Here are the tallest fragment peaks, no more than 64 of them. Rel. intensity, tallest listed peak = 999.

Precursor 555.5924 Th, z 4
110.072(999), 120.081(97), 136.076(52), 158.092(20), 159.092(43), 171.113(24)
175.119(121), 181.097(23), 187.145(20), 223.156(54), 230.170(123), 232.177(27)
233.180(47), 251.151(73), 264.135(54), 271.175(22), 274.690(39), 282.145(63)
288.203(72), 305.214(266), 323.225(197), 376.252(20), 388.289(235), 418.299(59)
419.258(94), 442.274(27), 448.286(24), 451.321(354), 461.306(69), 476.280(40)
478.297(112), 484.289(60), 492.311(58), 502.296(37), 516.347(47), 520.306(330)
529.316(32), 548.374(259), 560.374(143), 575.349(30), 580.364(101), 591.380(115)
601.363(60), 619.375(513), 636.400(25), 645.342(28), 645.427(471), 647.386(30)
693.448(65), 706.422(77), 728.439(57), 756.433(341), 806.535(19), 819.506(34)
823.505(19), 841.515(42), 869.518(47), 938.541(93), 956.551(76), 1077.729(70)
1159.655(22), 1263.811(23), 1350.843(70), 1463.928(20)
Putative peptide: [+304.2071]-NTVHLSWK[+304.2071]PPK[+304.2071] [99%]
Modified residues: a TMTpro tag on the N-terminus, a TMTpro tag on K8 and a TMTpro tag on K11
Calculated mass: 2218.3408 Da
Intensity explained: 68%
Neutral mass: 2218.340 Da
Stretches of unproven order: none
Peak annotations: [(110.07, "immonium H"), (159.09, "immonium W"), (223.16, "internal HL-CO"), (251.15, "internal HL"), (274.69, "y2++"), (305.21, "whole tag"), (419.26, "b1"), (451.32, "y1"), (492.31, "a2"), (502.30, "b2-H2O"), (520.31, "b2"), (548.37, "y2"), (591.38, "a3"), (601.36, "b3-H2O"), (619.38, "b3"), (645.43, "y3"), (706.42, "internal SWK[+304.2071]"), (728.44, "a4"), (756.43, "b4"), (819.51, "internal LSWK[+304.2071]"), (869.52, "b5"), (938.54, "b6-H2O"), (956.55, "b6"), (1077.73, "y4"), (1263.81, "y5"), (1350.84, "y6"), (1463.93, "y7")]

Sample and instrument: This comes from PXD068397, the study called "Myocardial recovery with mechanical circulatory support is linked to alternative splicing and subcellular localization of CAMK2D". The sample was sourced from Homo sapiens. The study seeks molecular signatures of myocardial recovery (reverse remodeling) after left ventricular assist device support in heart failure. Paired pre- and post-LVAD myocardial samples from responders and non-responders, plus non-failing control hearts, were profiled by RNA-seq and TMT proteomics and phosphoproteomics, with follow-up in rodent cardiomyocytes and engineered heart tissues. Enzyme used for proteolysis: trypsin. Acquisition was done on Q Exactive HF-X. The peak lists were processed by MaxQuant, which moves fragments of known charge to their 1+ m/z.